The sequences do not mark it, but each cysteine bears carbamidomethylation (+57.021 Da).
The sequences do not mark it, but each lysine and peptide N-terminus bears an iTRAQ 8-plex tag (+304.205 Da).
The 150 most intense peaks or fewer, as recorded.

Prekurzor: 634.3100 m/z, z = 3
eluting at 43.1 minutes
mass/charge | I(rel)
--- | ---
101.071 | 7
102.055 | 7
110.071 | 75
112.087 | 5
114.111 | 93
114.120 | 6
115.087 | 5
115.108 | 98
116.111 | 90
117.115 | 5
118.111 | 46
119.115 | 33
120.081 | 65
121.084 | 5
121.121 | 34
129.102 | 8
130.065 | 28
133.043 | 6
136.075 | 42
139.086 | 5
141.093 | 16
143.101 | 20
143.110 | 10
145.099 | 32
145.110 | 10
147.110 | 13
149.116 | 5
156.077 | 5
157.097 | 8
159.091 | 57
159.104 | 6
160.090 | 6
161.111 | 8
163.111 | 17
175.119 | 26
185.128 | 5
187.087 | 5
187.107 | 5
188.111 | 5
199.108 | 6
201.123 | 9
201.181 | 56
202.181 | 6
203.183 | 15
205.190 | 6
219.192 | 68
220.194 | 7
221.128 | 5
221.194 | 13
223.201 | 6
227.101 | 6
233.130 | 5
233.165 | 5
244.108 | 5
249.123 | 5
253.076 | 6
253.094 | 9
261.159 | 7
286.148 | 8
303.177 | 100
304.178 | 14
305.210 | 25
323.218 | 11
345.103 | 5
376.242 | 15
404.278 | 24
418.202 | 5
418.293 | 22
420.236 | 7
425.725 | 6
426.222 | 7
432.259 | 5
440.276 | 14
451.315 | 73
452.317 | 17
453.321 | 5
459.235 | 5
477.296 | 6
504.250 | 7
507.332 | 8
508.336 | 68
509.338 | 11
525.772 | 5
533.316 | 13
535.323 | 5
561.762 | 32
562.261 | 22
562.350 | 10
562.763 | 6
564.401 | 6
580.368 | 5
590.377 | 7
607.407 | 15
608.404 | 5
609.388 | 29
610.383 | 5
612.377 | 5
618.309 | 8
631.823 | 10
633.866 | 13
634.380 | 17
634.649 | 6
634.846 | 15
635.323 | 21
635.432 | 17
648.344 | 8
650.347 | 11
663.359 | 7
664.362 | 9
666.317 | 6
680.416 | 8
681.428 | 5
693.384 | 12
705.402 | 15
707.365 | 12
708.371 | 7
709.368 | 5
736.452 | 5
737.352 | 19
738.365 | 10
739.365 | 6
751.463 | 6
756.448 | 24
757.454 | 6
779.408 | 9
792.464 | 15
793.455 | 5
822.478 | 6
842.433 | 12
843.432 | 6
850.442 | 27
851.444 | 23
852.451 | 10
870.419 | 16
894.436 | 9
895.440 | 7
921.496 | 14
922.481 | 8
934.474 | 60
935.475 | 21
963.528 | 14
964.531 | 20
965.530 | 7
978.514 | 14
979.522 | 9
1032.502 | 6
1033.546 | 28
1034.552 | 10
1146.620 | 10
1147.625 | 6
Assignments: 175.119: y(1) +R | 303.177: y(2) +Q | 418.202: y(3) +N(deam) | 666.317: y(5) +FT | 779.408: y(6) +L | 894.436: y(7) +D | 404.278: b(1) +V | 535.323: b(2) +M | 650.347: b(3) +D | 707.365: b(4) +G | 870.419: b(5) +Y | 504.250: b(6)²⁺ +H | 561.762: b(7)²⁺ +D | 618.309: b(8)²⁺ +L | 286.148: y(2)-NH3 | 507.332: a(2) | 842.433: a(5) | 101.071: Q immonium | 110.071: H immonium | 112.087: R-NH3 immonium | 136.075: Y immonium | 305.210: whole tag | 114.111: reporter | 114.120: reporter | 115.108: reporter | 116.111: reporter | 117.115: reporter | 118.111: reporter | 119.115: reporter | 121.121: reporter | 304.178: y(2) 13C | 562.261: b(7)²⁺ 13C | 562.763: b(7)²⁺ 13C2 | 708.371: b(4) 13C | 709.368: b(4) 13C2 | 843.432: a(5) 13C | 895.440: y(7) 13C
Suggested sequence: VMDGYHDLFTN(deam)QR
Confidence: confident
Mods: deamidation on N11
Elemental formula: C76[13C]7H125N22[15N]O26S
Calculated monoisotopic mass: 1899.9092 Da
Cleavages seen: 11 of 12
Protein: Elongation of very long chain fatty acids protein (ELOVL5, A0A678NI51)
Protein positions: 8-20
Organism: Penaeus vannamei
Precursor neutral mass: 1899.908 Da
Order taken from the database: F9-T10

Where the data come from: The sample under study is from Penaeus vannamei. Recorded for this sample: material: hepatopancreas; treatment: white spot syndrome virus infection; time: 12 h post infection. Proteolysis: trypsin. For these measurements the instrument was Q Exactive HF.